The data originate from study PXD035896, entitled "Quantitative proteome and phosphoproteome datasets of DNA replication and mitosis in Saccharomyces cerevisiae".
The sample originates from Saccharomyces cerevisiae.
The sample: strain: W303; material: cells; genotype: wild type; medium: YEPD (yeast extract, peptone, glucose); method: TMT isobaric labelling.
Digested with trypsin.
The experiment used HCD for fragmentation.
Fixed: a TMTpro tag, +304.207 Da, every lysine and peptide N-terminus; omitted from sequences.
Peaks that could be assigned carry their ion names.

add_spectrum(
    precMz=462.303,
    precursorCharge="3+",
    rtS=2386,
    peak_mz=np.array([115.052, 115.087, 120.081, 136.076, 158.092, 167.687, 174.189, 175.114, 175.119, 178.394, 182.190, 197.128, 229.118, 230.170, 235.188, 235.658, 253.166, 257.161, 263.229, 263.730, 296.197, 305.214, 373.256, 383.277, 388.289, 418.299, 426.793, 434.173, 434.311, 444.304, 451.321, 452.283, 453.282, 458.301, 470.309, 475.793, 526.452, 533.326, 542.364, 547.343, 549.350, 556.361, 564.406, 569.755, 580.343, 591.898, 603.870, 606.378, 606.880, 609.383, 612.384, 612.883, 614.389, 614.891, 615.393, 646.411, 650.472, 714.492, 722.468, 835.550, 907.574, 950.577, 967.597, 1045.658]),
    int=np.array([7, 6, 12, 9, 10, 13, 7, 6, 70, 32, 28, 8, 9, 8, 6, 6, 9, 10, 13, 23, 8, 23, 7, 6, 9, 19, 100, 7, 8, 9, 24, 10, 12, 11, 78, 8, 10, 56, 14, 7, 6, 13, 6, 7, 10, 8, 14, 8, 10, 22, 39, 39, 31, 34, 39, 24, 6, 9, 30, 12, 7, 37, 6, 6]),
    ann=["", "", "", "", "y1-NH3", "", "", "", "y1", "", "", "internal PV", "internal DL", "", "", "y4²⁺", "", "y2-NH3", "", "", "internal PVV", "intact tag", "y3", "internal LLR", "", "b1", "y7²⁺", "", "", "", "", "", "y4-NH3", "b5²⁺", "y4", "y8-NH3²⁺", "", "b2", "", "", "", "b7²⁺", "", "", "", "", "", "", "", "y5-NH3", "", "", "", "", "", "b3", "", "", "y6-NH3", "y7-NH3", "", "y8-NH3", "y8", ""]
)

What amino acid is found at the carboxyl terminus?
Arginine (R)

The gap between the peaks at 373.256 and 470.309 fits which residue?
Here the gap is 97.053, a match for proline (P) with its residue mass of 97.053.

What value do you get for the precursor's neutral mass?
In daltons, 1383.887, from (m/z − 1.00728) × 3.

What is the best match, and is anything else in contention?
LDLLRPVVR
ID confidence: 99%

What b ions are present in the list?
b1, b2, b3, b5 and b7.

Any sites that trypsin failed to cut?
None present.

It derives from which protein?
Large ribosomal subunit protein eL13A (RPL13A, Q12690), residues 51 to 59 (other genes whose proteins hold it: 1).